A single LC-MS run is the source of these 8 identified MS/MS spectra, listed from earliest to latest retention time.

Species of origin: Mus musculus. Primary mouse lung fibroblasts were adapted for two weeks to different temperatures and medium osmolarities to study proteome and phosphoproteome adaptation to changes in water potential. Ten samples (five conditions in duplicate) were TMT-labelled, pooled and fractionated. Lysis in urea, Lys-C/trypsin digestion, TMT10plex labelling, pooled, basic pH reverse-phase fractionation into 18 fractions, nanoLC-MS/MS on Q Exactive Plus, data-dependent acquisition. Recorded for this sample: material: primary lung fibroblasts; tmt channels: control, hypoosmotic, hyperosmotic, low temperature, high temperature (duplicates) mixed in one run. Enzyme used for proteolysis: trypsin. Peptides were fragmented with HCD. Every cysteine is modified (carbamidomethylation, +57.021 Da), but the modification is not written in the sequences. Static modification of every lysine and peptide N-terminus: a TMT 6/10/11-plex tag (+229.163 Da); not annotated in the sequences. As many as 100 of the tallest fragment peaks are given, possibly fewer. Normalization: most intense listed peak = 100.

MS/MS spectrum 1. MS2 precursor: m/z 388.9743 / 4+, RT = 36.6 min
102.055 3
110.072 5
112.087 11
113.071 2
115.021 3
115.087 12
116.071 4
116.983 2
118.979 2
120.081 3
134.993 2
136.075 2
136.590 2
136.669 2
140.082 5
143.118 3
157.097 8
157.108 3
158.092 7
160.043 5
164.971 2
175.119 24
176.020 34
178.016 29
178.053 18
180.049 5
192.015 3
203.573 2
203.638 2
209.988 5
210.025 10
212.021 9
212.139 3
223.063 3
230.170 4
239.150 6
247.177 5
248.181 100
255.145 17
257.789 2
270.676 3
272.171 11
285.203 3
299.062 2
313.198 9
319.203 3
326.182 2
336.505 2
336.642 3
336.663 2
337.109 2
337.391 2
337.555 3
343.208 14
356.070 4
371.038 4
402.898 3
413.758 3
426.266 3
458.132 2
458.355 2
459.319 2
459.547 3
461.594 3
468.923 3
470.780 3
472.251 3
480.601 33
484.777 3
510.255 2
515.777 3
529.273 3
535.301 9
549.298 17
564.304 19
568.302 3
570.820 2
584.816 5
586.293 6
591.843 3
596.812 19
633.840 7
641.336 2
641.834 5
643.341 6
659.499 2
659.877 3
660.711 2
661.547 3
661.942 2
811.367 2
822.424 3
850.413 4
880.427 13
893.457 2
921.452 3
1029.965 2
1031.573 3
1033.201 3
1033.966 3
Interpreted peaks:
m/z 175.119: y1 +R
m/z 272.171: y2 +P
m/z 136.590: y2++
m/z 343.208: y3 +A
m/z 472.251: y4 +E
m/z 529.273: y5 +G
m/z 586.293: y6 +G
m/z 157.108: y1-H2O
m/z 158.092: y1-NH3
m/z 255.145: y2-NH3
m/z 326.182: y3-NH3
m/z 880.427: y9-H2O
m/z 568.302: y11-H2O++
m/z 596.812: y12-H2O++
m/z 102.055: imm E
m/z 112.087: imm R-NH3
m/z 230.170: tag ion
First choice: LGVRPSQGGEAPR
How sure: 0.99
Molecular formula: C63[13C]4H114N21[15N]O20
Protein: Fibronectin (Fn1, P11276)

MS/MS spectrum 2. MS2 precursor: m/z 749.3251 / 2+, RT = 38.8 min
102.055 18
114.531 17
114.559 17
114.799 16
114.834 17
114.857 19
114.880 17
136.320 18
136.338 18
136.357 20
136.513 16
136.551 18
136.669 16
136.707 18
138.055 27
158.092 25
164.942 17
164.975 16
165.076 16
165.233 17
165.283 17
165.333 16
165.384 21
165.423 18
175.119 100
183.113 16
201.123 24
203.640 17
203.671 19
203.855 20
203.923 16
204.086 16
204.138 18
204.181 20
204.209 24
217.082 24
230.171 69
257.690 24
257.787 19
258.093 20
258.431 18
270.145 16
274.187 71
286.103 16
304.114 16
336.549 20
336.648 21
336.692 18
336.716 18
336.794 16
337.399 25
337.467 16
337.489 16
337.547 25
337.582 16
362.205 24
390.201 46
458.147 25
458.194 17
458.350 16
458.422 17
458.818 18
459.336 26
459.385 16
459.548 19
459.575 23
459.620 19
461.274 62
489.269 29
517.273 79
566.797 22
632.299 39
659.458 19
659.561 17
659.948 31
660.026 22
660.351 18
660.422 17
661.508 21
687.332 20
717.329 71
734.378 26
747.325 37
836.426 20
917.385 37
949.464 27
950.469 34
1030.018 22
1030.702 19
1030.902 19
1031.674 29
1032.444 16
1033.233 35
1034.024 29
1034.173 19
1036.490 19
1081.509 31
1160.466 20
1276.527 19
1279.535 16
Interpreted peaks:
m/z 175.119: y1 +R
m/z 274.187: y2 +V
m/z 517.273: y4 +NE
m/z 632.299: y5 +D
m/z 747.325: y6 +D
m/z 390.201: b1 +C
m/z 489.269: b2 +V
m/z 158.092: y1-NH3
m/z 687.332: b4-CH4SO
m/z 917.385: b6-CH4SO
m/z 1160.466: b8-CH4SO
m/z 362.205: a1
m/z 461.274: a2
m/z 717.329: p-CH4SO++
m/z 102.055: imm E
m/z 230.171: tag ion
First choice: CVM[Oxidation]DDDNEVR
How sure: 0.99
Molecular formula: C55[13C]4H97N16[15N]O24S2
Protein: Coatomer subunit gamma-1 (Copg1, Q9QZE5)

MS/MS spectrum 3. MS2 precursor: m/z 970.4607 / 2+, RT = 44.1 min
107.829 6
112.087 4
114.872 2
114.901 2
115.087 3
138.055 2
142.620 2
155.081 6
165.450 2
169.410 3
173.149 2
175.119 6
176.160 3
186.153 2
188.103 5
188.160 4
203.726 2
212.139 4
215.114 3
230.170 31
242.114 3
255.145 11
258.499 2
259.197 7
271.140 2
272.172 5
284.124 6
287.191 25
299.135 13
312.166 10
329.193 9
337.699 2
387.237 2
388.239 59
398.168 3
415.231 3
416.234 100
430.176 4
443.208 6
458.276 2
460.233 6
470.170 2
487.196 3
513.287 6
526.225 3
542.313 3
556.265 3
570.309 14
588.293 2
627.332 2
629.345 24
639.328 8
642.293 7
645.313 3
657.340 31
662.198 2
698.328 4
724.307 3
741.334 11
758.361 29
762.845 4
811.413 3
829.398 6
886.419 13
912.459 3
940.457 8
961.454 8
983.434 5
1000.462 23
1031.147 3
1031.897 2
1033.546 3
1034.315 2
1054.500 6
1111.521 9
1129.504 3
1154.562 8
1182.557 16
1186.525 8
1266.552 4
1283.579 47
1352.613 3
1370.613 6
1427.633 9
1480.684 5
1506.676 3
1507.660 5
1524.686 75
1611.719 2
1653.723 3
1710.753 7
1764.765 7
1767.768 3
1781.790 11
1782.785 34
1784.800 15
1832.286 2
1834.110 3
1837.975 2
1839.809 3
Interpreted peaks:
m/z 175.119: y1 +R
m/z 272.172: y2 +P
m/z 329.193: y3 +G
m/z 460.233: y4 +M
m/z 588.293: y5 +Q
m/z 645.313: y6 +G
m/z 758.361: y7 +P[Oxidation]
m/z 829.398: y8 +A
m/z 886.419: y9 +G
m/z 1000.462: y10 +N
m/z 1129.504: y11 +E
m/z 1186.525: y12 +G
m/z 1283.579: y13 +P
m/z 642.293: y13++
m/z 1370.613: y14 +S
m/z 1427.633: y15 +G
m/z 1524.686: y16 +P
m/z 762.845: y16++
m/z 1653.723: y17 +E
m/z 287.191: b1 +G
m/z 416.234: b2 +E
m/z 513.287: b3 +P
m/z 570.309: b4 +G
m/z 657.340: b5 +S
m/z 811.413: b7 +PG
m/z 940.457: b8 +E
m/z 1054.500: b9 +N
m/z 1111.521: b10 +G
m/z 1182.557: b11 +A
m/z 1480.684: b14 +P[Oxidation]GQ
m/z 1611.719: b15 +M
m/z 255.145: y2-NH3
m/z 312.166: y3-NH3
m/z 443.208: y4-NH3
m/z 741.334: y7-NH3
m/z 983.434: y10-NH3
m/z 1266.552: y13-NH3
m/z 1506.676: y16-H2O
m/z 1507.660: y16-NH3
m/z 639.328: b5-H2O
m/z 259.197: a1
m/z 388.239: a2
m/z 542.313: a4
m/z 629.345: a5
m/z 912.459: a8
m/z 1154.562: a11
m/z 961.454: p-H2O++
m/z 155.081: internal PG
m/z 242.114: internal PGS
m/z 284.124: internal EPG
m/z 299.135: internal P[Oxidation]GQ
m/z 398.168: internal PGEN
m/z 430.176: internal P[Oxidation]GQM
m/z 487.196: internal P[Oxidation]GQMG
m/z 526.225: internal PGENGA
m/z 112.087: imm R-NH3
m/z 230.170: tag ion
First choice: GEPGSPGENGAP[Oxidation]GQMGPR
How sure: 0.99
Molecular formula: C76[13C]4H127N24[15N]O29S
Protein: Collagen alpha-1(I) chain (Col1a1, P11087)

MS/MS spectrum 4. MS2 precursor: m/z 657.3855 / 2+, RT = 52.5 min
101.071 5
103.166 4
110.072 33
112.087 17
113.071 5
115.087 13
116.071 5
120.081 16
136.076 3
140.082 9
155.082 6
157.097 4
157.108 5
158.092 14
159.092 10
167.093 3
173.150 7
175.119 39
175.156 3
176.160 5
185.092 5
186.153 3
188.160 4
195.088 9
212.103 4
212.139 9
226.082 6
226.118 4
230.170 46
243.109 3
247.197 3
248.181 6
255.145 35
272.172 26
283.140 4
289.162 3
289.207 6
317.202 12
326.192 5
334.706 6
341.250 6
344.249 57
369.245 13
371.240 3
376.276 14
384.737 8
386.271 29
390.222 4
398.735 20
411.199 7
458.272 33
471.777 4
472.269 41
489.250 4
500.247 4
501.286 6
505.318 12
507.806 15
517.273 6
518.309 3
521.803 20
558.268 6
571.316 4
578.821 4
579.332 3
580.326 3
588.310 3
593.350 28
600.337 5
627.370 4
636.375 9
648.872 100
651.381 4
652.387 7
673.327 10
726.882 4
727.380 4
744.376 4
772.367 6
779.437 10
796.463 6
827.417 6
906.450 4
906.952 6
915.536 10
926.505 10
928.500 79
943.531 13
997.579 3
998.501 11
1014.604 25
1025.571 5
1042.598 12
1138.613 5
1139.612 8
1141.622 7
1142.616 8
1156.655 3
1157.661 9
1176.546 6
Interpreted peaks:
m/z 175.119: y1 +R
m/z 272.172: y2 +P
m/z 371.240: y3 +V
m/z 518.309: y4 +F
m/z 928.500: y8
m/z 386.271: b1 +R
m/z 334.706: b4++ +PAN
m/z 796.463: b5 +Q
m/z 398.735: b5++
m/z 943.531: b6 +F
m/z 472.269: b6++
m/z 1042.598: b7 +V
m/z 521.803: b7++
m/z 157.108: y1-H2O
m/z 158.092: y1-NH3
m/z 255.145: y2-NH3
m/z 501.286: y4-NH3
m/z 651.381: b4-NH3
m/z 326.192: b4-NH3++
m/z 779.437: b5-NH3
m/z 390.222: b5-NH3++
m/z 926.505: b6-NH3
m/z 1025.571: b7-NH3
m/z 915.536: a6
m/z 1014.604: a7
m/z 648.872: p-NH3++
m/z 243.109: internal NQ
m/z 283.140: internal PAN
m/z 411.199: internal PANQ
m/z 558.268: internal PANQF
m/z 101.071: imm Q
m/z 112.087: imm R-NH3
m/z 120.081: imm F
m/z 230.170: tag ion
First choice: RPANQFVPR
How sure: 0.99
Molecular formula: C56[13C]4H97N18[15N]O14

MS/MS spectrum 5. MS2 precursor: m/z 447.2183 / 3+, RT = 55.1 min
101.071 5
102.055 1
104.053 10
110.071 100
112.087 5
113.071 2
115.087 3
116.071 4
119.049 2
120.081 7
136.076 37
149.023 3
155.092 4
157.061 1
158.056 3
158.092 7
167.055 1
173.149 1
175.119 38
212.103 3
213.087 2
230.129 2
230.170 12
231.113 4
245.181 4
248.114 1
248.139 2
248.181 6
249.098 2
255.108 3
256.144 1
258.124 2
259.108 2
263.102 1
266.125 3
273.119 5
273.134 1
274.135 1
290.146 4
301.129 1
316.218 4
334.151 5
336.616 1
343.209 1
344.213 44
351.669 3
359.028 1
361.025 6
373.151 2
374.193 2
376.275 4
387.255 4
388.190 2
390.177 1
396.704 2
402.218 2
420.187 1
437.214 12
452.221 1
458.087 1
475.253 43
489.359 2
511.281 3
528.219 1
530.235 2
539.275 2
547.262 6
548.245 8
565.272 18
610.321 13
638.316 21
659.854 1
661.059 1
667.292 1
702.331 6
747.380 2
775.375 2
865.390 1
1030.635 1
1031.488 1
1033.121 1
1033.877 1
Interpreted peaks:
m/z 175.119: y1 +R
m/z 290.146: y2 +D
m/z 437.214: y3 +F
m/z 565.272: y4 +Q
m/z 702.331: y5 +H
m/z 351.669: y5++
m/z 865.390: y6 +Y
m/z 344.213: b1 +N
m/z 475.253: b2 +M
m/z 638.316: b3 +Y
m/z 775.375: b4 +H
m/z 388.190: b4++
m/z 452.221: b5++ +Q
m/z 158.092: y1-NH3
m/z 273.119: y2-NH3
m/z 420.187: y3-NH3
m/z 547.262: y4-H2O
m/z 548.245: y4-NH3
m/z 274.135: y4-H2O++
m/z 316.218: a1
m/z 610.321: a3
m/z 747.380: a4
m/z 263.102: internal FD
m/z 266.125: internal HQ
m/z 273.134: internal YH-CO
m/z 301.129: internal YH
m/z 528.219: internal HQFD
m/z 101.071: imm Q
m/z 104.053: imm M
m/z 110.071: imm H
m/z 112.087: imm R-NH3
m/z 120.081: imm F
m/z 136.076: imm Y
m/z 230.170: tag ion
First choice: NMYHQFDR
How sure: 0.99
Molecular formula: C56[13C]4H87N16[15N]O16S
Protein: Phosphatidylinositol-3,5-bisphosphate 3-phosphatase MTMR6 (Mtmr6, Q8VE11)

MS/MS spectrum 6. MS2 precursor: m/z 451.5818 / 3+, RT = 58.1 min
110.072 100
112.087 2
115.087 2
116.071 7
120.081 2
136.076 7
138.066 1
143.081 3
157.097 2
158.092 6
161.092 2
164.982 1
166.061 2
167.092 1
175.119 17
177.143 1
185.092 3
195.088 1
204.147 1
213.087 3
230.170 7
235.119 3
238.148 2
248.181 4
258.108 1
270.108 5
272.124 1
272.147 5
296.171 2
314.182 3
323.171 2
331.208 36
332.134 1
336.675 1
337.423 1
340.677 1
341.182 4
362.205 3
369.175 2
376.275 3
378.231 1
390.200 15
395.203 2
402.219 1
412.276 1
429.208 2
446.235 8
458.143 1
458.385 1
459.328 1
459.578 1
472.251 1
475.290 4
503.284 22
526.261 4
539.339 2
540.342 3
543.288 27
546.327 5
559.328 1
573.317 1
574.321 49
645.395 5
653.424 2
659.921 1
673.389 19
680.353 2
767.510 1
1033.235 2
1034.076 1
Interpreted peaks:
m/z 175.119: y1 +R
m/z 331.208: y3 +GV
m/z 446.235: y4 +D
m/z 543.288: y5 +P
m/z 272.147: y5++
m/z 680.353: y6 +H
m/z 340.677: y6++
m/z 390.200: b1 +C
m/z 503.284: b2 +L
m/z 574.321: b3 +A
m/z 673.389: b4 +V
m/z 158.092: y1-NH3
m/z 314.182: y3-NH3
m/z 429.208: y4-NH3
m/z 526.261: y5-NH3
m/z 362.205: a1
m/z 475.290: a2
m/z 546.327: a3
m/z 645.395: a4
m/z 157.097: internal GV
m/z 185.092: internal PD-CO
m/z 213.087: internal PD
m/z 235.119: internal HP
m/z 270.108: internal PDG
m/z 272.124: internal DGV
m/z 369.175: internal PDGV
m/z 110.072: imm H
m/z 112.087: imm R-NH3
m/z 230.170: tag ion
First choice: CLAVHPDGVR
How sure: 0.99
Molecular formula: C55[13C]4H98N17[15N]O16S
Protein: Echinoderm microtubule-associated protein-like 3 (Eml3, Q8VC03)

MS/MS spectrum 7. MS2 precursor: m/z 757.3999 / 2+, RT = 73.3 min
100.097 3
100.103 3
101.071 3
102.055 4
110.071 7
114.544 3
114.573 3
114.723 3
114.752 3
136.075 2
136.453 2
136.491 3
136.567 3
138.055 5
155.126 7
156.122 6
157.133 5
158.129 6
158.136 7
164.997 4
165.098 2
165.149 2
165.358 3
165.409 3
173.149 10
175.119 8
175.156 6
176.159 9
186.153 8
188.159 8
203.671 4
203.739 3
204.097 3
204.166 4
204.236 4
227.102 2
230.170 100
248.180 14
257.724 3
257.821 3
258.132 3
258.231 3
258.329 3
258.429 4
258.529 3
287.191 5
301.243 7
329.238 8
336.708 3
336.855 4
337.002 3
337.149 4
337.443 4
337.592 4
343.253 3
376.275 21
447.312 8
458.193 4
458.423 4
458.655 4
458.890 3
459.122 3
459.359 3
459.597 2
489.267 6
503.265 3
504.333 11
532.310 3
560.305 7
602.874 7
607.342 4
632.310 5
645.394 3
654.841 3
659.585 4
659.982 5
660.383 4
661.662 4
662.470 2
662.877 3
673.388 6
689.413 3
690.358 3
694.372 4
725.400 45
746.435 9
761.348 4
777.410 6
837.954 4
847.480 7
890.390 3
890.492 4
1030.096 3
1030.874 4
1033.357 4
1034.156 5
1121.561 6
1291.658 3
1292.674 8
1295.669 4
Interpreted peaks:
m/z 376.275: y1 +K
m/z 447.312: y2 +A
m/z 607.342: y3 +C
m/z 694.372: y4 +S
m/z 329.238: b1 +V
m/z 489.267: b2 +C
m/z 560.305: b3 +A
m/z 673.388: b4 +L
m/z 777.410: y5-CH4SO
m/z 890.492: y6-CH4SO
m/z 1121.561: y8-CH4SO
m/z 301.243: a1
m/z 532.310: a3
m/z 645.394: a4
m/z 725.400: p-CH4SO++
m/z 230.170: tag ion
First choice: VCALM[Oxidation]SCAK
How sure: 0.90
Molecular formula: C57[13C]8H114N14[15N]2O18S3
Protein: Aldo-keto reductase family 1 member B1 (Akr1b1, P45376)

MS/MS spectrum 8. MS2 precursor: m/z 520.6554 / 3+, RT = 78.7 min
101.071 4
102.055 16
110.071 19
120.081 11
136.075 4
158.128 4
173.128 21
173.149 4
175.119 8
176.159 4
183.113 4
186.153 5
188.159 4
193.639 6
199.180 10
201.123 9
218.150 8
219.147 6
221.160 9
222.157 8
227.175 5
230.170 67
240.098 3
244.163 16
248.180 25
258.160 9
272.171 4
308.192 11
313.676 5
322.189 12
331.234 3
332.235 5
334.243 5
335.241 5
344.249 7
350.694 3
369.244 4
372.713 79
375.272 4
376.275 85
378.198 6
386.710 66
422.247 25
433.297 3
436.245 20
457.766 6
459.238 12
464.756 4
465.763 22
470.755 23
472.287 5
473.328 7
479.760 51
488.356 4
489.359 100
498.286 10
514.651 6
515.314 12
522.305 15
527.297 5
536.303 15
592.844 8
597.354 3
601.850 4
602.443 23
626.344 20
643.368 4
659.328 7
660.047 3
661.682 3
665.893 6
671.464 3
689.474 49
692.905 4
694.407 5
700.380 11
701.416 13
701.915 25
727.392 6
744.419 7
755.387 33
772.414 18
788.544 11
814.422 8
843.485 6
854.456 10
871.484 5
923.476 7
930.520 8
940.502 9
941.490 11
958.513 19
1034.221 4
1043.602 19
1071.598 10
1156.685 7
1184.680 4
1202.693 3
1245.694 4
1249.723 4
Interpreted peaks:
m/z 376.275: y1 +K
m/z 489.359: y2 +L
m/z 602.443: y3 +I
m/z 689.474: y4 +S
m/z 788.544: y5 +V
m/z 193.639: b1++ +R
m/z 515.314: b2 +E
m/z 258.160: b2++
m/z 643.368: b3 +Q
m/z 322.189: b3++
m/z 772.414: b4 +E
m/z 386.710: b4++
m/z 871.484: b5 +V
m/z 436.245: b5++
m/z 958.513: b6 +S
m/z 479.760: b6++
m/z 1071.598: b7 +I
m/z 536.303: b7++
m/z 1184.680: b8 +L
m/z 592.844: b8++
m/z 671.464: y4-H2O
m/z 1156.685: y8-H2O
m/z 498.286: b2-NH3
m/z 626.344: b3-NH3
m/z 313.676: b3-NH3++
m/z 755.387: b4-NH3
m/z 378.198: b4-NH3++
m/z 854.456: b5-NH3
m/z 940.502: b6-H2O
m/z 941.490: b6-NH3
m/z 470.755: b6-H2O++
m/z 527.297: b7-H2O++
m/z 744.419: a4
m/z 843.485: a5
m/z 930.520: a6
m/z 1043.602: a7
m/z 514.651: p-H2O+++
m/z 173.128: internal SI-CO
m/z 183.113: internal SI-H2O
m/z 199.180: internal IL-CO
m/z 201.123: internal SI
m/z 227.175: internal IL
m/z 101.071: imm Q
m/z 102.055: imm E
m/z 230.170: tag ion
First choice: REQEVSILK
How sure: 0.99
Molecular formula: C63[13C]8H124N16[15N]2O20
Protein: Myosin-9 (Myh9, Q8VDD5)